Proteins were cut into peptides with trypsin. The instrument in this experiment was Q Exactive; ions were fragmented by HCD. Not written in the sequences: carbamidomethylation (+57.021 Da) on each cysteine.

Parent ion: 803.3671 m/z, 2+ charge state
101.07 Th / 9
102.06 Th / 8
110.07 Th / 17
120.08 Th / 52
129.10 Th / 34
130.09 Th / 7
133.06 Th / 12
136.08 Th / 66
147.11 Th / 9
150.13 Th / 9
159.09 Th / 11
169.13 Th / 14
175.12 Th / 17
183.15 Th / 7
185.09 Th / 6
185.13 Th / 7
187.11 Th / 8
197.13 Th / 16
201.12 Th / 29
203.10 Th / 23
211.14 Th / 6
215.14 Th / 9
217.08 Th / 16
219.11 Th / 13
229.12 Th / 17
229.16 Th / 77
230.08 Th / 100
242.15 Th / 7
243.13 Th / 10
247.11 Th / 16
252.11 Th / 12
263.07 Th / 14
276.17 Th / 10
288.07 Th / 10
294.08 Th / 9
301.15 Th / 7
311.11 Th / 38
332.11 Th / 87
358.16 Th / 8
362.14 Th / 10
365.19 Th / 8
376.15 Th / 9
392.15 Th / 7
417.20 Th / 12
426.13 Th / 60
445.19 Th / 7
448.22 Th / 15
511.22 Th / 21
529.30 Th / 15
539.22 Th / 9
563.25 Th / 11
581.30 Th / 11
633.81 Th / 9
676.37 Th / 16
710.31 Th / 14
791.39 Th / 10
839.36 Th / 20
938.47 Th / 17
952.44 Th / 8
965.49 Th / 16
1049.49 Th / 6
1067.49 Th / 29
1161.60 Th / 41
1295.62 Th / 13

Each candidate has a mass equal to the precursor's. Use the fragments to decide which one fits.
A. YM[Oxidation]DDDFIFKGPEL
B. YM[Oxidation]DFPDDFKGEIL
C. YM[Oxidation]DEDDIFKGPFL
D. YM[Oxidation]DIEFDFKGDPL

Option D: YM[Oxidation]DIEFDFKGDPL.

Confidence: 0.99
Peaks accounted for: y2 +PL at 229.16, y5 +KGD at 529.30, y6 +F at 676.37, y7 +D at 791.39, y8 +F at 938.47, y11 +DIE at 1295.62, b2 +YM[Oxidation] at 311.11, b3 +D at 426.13, b4 +I at 539.22, y2-18 at 211.14, y9-18 at 1049.49, b2-64 at 247.11, b3-64 at 362.14, a4 at 511.22, int. KGD at 301.15, int. DIE at 358.16, int. M[Oxidation]DI at 376.15, int. EFD at 392.15, int. DFKG at 448.22, imm(E) at 102.06, imm(F) at 120.08, imm(Y) at 136.08